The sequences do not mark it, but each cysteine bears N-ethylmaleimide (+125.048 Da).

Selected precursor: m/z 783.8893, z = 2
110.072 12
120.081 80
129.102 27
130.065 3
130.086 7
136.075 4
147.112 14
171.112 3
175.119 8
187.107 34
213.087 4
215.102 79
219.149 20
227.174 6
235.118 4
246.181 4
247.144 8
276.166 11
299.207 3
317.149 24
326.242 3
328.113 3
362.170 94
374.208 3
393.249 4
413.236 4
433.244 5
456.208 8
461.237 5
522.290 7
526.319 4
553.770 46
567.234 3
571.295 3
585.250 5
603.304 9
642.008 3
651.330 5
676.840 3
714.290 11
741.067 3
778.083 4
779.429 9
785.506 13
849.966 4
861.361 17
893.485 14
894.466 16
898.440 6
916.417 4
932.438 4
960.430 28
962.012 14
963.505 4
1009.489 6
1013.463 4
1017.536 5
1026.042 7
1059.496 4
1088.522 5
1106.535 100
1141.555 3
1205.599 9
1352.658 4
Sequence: DVFVPDDKEEFVK
ID confidence: confident, 99%
Elemental formula: C72H107N15O24 | Precursor error: +1.7 ppm | Intensity explained: 73% | Bonds covered: 11 of 12 | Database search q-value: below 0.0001 | Source protein: Myosin-7 (Myh7, P02564) | Organism: Rattus norvegicus | Neutral mass: 1565.764 Da
Explained peaks: 120.081 is imm F, 129.102 is y1-H2O, 130.086 is y1-NH3, 147.112 is y1, 187.107 is a2, 213.087 is int PD, 215.102 is b2, 219.149 is int VF-CO, 246.181 is y2, 247.144 is int VF, 328.113 is int PDD, 362.170 is b3, 393.249 is y3, 433.244 is a4, 456.208 is int PDDK, 461.237 is b4, 522.290 is y4, 553.770 is y9(2+), 585.250 is int PDDKE, 603.304 is y10(2+), 651.330 is y5, 676.840 is y11(2+), 714.290 is int PDDKEE, 779.429 is y6, 894.466 is y7, 1009.489 is y8, 1088.522 is y9-H2O, 1106.535 is y9, 1205.599 is y10, 1352.658 is y11

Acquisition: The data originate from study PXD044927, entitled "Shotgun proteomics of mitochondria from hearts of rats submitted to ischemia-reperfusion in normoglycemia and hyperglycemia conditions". The sample was sourced from Rattus norvegicus. Experimental condition: material: cardiac mitochondria; treatment: ex vivo ischemia-reperfusion; medium: hyperglycemic Krebs-Henseleit buffer. The proteins underwent trypsin digestion. Acquisition was done on Q Exactive HF.